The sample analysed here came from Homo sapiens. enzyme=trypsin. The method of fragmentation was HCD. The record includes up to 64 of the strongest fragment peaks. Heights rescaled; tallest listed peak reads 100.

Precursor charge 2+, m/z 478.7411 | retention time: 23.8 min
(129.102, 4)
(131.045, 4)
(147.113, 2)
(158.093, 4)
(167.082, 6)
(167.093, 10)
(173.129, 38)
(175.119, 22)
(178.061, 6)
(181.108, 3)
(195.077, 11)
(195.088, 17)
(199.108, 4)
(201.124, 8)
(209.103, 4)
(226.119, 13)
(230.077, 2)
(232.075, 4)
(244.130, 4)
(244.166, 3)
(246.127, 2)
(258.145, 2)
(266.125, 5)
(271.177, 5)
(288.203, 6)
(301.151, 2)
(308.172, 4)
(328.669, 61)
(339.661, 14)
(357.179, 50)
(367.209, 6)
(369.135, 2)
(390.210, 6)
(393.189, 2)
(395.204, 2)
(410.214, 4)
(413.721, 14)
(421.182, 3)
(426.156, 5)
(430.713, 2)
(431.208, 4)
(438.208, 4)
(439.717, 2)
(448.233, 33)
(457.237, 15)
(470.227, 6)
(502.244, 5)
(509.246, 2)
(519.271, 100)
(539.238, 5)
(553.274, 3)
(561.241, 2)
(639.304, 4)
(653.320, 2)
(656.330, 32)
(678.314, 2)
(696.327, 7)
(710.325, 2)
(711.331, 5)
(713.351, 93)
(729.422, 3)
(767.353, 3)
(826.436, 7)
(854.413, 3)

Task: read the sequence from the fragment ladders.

A neutral mass of 955.468 Da follows from the precursor at m/z 478.7411 with charge 2+.

With water plus a proton (19.018) as the starting point, the y ladder from the C-terminus reads:
y1 175.119: +156.101 = R
y2 288.203: +113.084 = L/I
y3 448.233: +160.030 = C(+57.02)
y4 519.271: +71.038 = A
y5 656.330: +137.059 = H
y6 713.351: +57.021 = G
y7 826.436: +113.085 = L/I
The gap from the last y ion to the whole peptide (MH+) is 130.04, which corresponds to S with the terminal +43.01

Reading the b ions from the N-terminus, with a proton (1.007) as the start:
b1 131.045: +130.038 = S with the terminal +43.01
b2 244.130: +113.085 = L/I
b3 301.151: +57.021 = G
b4 438.208: +137.057 = H
b5 509.246: +71.038 = A
Subtract the last b ion from the whole peptide (MH+, less water): 429.22 = a stretch that the mass alone does not identify

Assigned peptide [Carbamyl]-SLGHAC[Carbamidomethyl]IR, theoretical mass 955.466 Da. Telling L from I takes more than these masses.

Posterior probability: 99%
Peak annotations: 175.119: y1 +R | 288.203: y2 +I | 448.233: y3 +C[Carbamidomethyl] | 519.271: y4 +A | 656.330: y5 +H | 328.669: y5^2 | 713.351: y6 +G | 357.179: y6^2 | 826.436: y7 +L | 413.721: y7^2 | 131.045: b1 +[Carbamyl]-S | 244.130: b2 +L | 301.151: b3 +G | 438.208: b4 +H | 509.246: b5 +A | 158.093: y1-17 | 271.177: y2-17 | 431.208: y3-17 | 502.244: y4-17 | 639.304: y5-17 | 696.327: y6-17 | 226.119: b2-18 | 410.214: a4 | 470.227: prec-17^2 | 167.093: GH-28 internal | 181.108: HA-28 internal | 195.088: GH internal | 209.103: HA internal | 232.075: AC[Carbamidomethyl] internal | 266.125: GHA internal | 308.172: LGH internal | 369.135: HAC[Carbamidomethyl] internal | 426.156: GHAC[Carbamidomethyl] internal